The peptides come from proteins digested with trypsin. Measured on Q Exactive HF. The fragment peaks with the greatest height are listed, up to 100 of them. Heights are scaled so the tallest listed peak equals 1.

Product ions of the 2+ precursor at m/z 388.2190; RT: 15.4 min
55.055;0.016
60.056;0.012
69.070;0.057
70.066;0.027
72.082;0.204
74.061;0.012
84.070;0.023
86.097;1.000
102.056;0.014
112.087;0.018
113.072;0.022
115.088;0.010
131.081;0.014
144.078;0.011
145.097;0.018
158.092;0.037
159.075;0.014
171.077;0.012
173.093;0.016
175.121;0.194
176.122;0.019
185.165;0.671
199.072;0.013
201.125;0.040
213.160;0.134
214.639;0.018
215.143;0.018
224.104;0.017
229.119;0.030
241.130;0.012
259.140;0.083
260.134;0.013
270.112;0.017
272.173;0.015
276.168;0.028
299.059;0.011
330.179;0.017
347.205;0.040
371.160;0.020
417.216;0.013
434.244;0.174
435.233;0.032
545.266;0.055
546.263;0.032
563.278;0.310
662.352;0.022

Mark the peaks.
175.121 = y1+, 276.168 = y2+, 347.205 = y3+, 434.244 = y4+, 563.278 = y5+, 662.352 = y6+, 213.160 = b2+, 158.092 = y1-NH3+, 259.140 = y2-NH3+, 330.179 = y3-NH3+, 417.216 = y4-NH3+, 545.266 = y5-H2O+, 185.165 = a2+, 131.081 = int(SA-CO), 145.097 = int(AT-CO), 159.075 = int(SA), 173.093 = int(AT), 201.125 = int(VE-CO), 229.119 = int(VE), 72.082 = immonium V, 74.061 = immonium T, 86.097 = immonium L/I, 102.056 = immonium E, 112.087 = immonium R-NH3

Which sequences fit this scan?
IVESATR (confidence 99%)

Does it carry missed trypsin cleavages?
There are none.

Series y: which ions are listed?
y1, y2, y3, y4, y5 and y6.

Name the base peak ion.
The m/z 86.097 peak is immonium L/I, meaning the immonium ion of leucine or isoleucine.

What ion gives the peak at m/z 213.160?
It is b2+ at m/z 213.160: the first 2 residues (IV), charge 1+.